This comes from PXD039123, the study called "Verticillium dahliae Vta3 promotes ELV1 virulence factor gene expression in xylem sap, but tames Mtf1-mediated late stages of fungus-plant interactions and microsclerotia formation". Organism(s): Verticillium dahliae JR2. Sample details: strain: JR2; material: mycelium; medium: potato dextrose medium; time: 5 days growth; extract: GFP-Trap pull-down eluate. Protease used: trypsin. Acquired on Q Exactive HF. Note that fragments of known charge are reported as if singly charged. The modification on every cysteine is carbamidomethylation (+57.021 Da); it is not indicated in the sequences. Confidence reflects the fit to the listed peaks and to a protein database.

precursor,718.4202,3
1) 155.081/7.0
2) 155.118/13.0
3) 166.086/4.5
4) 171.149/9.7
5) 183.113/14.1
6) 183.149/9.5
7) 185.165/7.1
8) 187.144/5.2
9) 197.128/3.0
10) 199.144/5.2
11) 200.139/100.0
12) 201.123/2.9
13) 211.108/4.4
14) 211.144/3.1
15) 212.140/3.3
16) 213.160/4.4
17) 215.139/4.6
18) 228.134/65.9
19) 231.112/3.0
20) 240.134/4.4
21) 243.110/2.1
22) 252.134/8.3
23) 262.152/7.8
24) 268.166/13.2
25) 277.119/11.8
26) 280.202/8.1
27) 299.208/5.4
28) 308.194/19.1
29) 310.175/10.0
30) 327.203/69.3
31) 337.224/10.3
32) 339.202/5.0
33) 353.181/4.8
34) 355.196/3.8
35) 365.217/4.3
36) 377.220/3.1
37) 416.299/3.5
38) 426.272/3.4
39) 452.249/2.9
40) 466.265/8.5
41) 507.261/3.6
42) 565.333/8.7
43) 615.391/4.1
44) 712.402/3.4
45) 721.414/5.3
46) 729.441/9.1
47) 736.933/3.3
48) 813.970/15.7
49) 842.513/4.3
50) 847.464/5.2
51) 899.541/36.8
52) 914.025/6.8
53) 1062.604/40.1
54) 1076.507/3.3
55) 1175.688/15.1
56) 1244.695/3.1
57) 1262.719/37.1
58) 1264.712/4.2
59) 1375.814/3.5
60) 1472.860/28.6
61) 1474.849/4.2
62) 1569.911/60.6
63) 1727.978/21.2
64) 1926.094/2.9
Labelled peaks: a2 at 200.139; b3 at 327.203; b2 at 228.134; y14 at 1569.911; y9 at 1062.604; y11 at 1262.719; y8 at 899.541; y13 at 1472.860; y16 at 1727.978; y15^2 at 813.970; y10 at 1175.688; int(VT-H2O) at 183.113; b3-NH3 at 310.175; int(VV-CO) at 171.149; int(PI-CO) at 183.149; y6 at 729.441; int(GPP) at 252.134; int(LV-CO) at 185.165; int(GP) at 155.081; y17^2 at 914.025; a3 at 299.208; int(VV) at 199.144; int(TGPP) at 353.181; int(LV) at 213.160; b2-NH3 at 211.108; y7 at 842.513; y6^2 at 365.217; y5 at 615.391; int(VTGP) at 355.196; y3 at 416.299; y12 at 1375.814; b4 at 426.272; y13^2 at 736.933; int(PI) at 211.144; y11-H2O at 1244.695; y18 at 1926.094; int(VT) at 201.123
Matches:
#1 NLVVTGPPISLYGLNAQLRK	99%
Molecular formula: C98H165N27O27; Calculated monoisotopic mass: 2152.2368 Da; Intensity explained: 79%; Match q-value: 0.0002